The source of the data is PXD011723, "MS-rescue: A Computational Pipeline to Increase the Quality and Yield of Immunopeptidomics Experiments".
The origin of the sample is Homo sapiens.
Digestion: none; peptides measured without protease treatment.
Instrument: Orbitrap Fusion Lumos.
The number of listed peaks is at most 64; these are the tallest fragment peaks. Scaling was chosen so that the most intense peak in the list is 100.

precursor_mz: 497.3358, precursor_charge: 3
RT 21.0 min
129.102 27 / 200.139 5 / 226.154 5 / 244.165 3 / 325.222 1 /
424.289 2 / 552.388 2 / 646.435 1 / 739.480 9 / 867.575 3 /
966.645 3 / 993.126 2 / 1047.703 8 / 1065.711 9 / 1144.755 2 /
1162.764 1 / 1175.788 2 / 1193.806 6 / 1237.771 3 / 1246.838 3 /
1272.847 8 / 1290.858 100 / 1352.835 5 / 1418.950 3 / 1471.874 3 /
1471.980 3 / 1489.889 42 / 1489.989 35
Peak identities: y2 244.17 | y7 739.48 | y8 867.58 | y9 966.65 | y10 1065.71 | y11 1193.81 | y12 1290.86 | y13 1418.95 | b2 200.14 | b11 1175.79 | b12 1246.84 | y1-H2O 129.10 | y2-H2O 226.15 | precursor 1489.99 | int(PKV) 325.22 | int(PKVV) 424.29 | int(PKVVK) 552.39
Proposed peptide: AKPKVVKPKKAAPK
Confidence: 0.99
Modifications: none
Formula: C70H128N20O15
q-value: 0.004
Source protein: Histone H1.2 (H1-2, P16403)
Position in protein: 198-211
Protein's organism: Homo sapiens